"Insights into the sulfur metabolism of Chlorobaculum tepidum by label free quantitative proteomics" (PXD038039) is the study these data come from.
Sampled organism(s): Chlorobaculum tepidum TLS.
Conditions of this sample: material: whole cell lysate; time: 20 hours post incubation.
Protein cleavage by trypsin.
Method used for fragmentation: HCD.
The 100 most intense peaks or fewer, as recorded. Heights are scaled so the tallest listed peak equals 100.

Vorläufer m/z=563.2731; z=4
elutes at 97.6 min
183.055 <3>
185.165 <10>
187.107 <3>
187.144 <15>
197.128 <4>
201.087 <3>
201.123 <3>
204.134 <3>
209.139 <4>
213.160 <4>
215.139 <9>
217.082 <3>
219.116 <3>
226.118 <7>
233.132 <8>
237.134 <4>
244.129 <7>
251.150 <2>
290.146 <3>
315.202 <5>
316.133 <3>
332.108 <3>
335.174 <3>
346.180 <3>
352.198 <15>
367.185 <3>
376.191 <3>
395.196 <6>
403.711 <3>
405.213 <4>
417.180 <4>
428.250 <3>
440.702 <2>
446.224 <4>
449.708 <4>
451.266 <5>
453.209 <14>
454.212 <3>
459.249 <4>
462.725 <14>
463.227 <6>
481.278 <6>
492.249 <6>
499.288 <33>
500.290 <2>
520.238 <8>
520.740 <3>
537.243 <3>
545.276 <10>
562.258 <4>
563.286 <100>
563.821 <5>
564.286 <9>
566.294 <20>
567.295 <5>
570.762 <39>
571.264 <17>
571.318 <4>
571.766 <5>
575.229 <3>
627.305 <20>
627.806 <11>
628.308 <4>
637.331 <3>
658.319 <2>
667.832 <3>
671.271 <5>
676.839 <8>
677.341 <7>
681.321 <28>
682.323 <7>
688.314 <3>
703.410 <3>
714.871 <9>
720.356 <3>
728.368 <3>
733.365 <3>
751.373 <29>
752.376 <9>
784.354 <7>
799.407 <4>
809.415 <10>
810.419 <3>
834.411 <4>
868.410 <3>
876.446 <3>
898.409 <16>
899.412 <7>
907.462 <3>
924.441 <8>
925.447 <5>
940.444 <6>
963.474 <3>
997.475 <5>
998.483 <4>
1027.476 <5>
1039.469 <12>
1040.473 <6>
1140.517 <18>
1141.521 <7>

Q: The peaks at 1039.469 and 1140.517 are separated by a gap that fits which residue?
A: The spacing comes out at 101.048. That corresponds to threonine (T), residue mass 101.048.

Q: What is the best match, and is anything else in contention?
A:
1) TLHVGEGGM(+15.99)VITDDKDIYDR - 0.99

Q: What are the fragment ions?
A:
- 185.165: int. VI-CO
- 187.144: a2
- 197.128: b2-H2O
- 209.139: int. HV-CO
- 213.160: int. VI
- 215.139: b2
- 217.082: int. TD
- 237.134: int. HV
- 244.129: int. DK
- 251.150: int. LH
- 290.146: y2
- 332.108: int. TDD
- 352.198: b3
- 367.185: b8-H2O 2+
- 376.191: b8 2+
- 405.213: y6 2+
- 440.702: b9-H2O 2+
- 449.708: b9 2+
- 451.266: b4
- 453.209: y3
- 454.212: y3 M+1
- 462.725: y7 2+
- 463.227: y7 2+ M+1
- 520.238: y8 2+
- 520.740: y8 2+ M+1
- 566.294: y4
- 567.295: y4 M+1
- 570.762: y9 2+
- 571.264: y9 2+ M+1
- 571.766: y9 2+ M+2
- 627.305: y10 2+
- 627.806: y10 2+ M+1
- 628.308: y10 2+ M+2
- 637.331: b6
- 667.832: y11-H2O 2+
- 676.839: y11 2+
- 677.341: y11 2+ M+1
- 681.321: y5
- 682.323: y5 M+1
- 733.365: b8-H2O
- 751.373: b8
- 752.376: b8 M+1
- 809.415: y6
- 810.419: y6 M+1
- 834.411: b9-CH4SO
- 898.409: b9
- 899.412: b9 M+1
- 924.441: y7
- 925.447: y7 M+1
- 997.475: b10
- 998.483: b10 M+1
- 1039.469: y8
- 1040.473: y8 M+1
- 1140.517: y9
- 1141.521: y9 M+1

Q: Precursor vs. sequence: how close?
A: The error is -0.1 ppm relative to the theoretical m/z of 563.2731.

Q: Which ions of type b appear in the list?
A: b2, b3, b4, b6, b8, b9 and b10.

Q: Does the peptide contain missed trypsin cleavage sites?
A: Total missed: 1 (after K15).